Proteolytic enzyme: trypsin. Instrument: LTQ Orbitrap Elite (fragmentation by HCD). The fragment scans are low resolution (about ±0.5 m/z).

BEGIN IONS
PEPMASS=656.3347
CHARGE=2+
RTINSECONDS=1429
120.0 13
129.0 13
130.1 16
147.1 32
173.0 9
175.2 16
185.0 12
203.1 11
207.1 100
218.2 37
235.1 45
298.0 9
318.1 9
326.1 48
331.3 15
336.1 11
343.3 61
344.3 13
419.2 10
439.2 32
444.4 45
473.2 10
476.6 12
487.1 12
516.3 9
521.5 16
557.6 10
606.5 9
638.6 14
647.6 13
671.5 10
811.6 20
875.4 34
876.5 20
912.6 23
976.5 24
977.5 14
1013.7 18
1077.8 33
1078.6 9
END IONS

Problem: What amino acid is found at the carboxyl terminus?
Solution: K, that is, lysine.

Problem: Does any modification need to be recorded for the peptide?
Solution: Yes, the following: oxidation on M6.

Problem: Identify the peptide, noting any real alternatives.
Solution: {"SFTTGM[+15.9949]NITPVK": 0.99}

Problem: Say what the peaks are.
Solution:
imm(F) 120.0
y1-NH3 130.1
y1 147.1
a2 207.1
b2 235.1
y3 343.3
b4-H2O 419.2
y4 444.4
precursor-H2O++ 647.6
y6 671.5
y8 875.4
y8 isotope 876.5
y9 976.5
y9 isotope 977.5
y10 1077.8
y10 isotope 1078.6

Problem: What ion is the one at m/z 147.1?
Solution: m/z 147.1 is identified as y1, representing the last residue (K), charge 1+.

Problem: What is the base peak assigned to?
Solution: m/z 207.1 represents a2, namely the first 2 residues (SF), charge 1+, minus CO.

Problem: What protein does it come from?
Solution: Extracellular solute-binding protein family 1 (Ccel_2112, B8I424, Ruminiclostridium cellulolyticum), residues 358 to 369.

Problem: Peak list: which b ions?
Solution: b2.